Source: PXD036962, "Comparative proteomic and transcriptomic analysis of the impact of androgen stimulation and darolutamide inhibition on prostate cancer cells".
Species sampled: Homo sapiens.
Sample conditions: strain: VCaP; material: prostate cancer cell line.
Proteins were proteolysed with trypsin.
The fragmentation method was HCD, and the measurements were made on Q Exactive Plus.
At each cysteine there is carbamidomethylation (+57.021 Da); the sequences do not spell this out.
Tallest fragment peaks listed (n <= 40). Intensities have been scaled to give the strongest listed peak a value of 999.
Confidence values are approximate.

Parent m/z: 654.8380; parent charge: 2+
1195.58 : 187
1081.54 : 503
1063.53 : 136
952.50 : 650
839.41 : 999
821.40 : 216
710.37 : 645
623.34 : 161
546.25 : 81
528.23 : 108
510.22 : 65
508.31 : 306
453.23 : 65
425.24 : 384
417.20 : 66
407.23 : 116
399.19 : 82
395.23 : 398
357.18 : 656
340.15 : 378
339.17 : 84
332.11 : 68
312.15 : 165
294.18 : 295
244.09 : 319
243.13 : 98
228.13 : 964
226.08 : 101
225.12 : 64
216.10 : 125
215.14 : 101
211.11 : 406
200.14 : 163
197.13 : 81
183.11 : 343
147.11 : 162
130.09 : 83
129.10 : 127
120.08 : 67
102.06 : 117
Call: LNELESDLTFK
ID confidence: 0.99
Modifications: none | Formula: C58H93N13O21 | Error: +0.4 ppm | Intensity explained: 87% | Bond coverage: 10 of 10 | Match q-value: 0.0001 | Protein match: Pyridoxal-dependent decarboxylase domain-containing protein 1 (PDXDC1, Q6P996) | Residues the ladder does not order: none
Fragment assignments:
1195.58 : 187 <y10>
1081.54 : 503 <y9>
1063.53 : 136 <y9-H2O>
952.50 : 650 <y8>
839.41 : 999 <y7>
821.40 : 216 <y7-H2O>
710.37 : 645 <y6>
623.34 : 161 <y5>
546.25 : 81 <?>
528.23 : 108 <?>
510.22 : 65 <?>
508.31 : 306 <y4>
453.23 : 65 <b4-NH3>
425.24 : 384 <?>
417.20 : 66 <int SDLT>
407.23 : 116 <?>
399.19 : 82 <?>
395.23 : 398 <y3>
357.18 : 656 <b3>
340.15 : 378 <b3-NH3>
339.17 : 84 <b3-H2O>
332.11 : 68 <int ESD>
312.15 : 165 <?>
294.18 : 295 <y2>
244.09 : 319 <int NE>
243.13 : 98 <int EL>
228.13 : 964 <b2>
226.08 : 101 <int NE-H2O>
225.12 : 64 <int EL-H2O>
216.10 : 125 <int NE-CO>
215.14 : 101 <int LT>
211.11 : 406 <b2-NH3>
200.14 : 163 <a2>
197.13 : 81 <int LT-H2O>
183.11 : 343 <?>
147.11 : 162 <y1>
130.09 : 83 <y1-NH3>
129.10 : 127 <y1-H2O>
120.08 : 67 <imm(F)>
102.06 : 117 <imm(E)>